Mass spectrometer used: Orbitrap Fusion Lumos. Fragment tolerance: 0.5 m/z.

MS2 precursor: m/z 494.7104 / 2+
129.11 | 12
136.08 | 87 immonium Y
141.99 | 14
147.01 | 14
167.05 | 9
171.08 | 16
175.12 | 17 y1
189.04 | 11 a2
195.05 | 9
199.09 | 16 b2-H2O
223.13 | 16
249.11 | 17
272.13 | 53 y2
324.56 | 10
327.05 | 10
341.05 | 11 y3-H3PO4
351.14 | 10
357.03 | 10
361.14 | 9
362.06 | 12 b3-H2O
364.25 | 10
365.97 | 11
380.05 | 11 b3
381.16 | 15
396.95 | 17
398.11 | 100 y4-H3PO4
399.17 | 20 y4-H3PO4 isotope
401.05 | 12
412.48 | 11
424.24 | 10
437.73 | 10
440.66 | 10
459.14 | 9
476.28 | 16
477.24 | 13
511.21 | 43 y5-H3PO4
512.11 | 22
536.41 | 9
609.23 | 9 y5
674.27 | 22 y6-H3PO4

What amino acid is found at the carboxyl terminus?
R = arginine.

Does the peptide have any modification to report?
Affirmative: phosphorylation on S6.

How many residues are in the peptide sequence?
8 residues in total.

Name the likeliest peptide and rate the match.
ESYIGS[Phospho]PR
P(correct): 0.99

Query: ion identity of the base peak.
The ion y4-H3PO4 gives the peak at m/z 398.11; it corresponds to the last 4 residues (GSPR), charge 1+ after loss of phosphoric acid.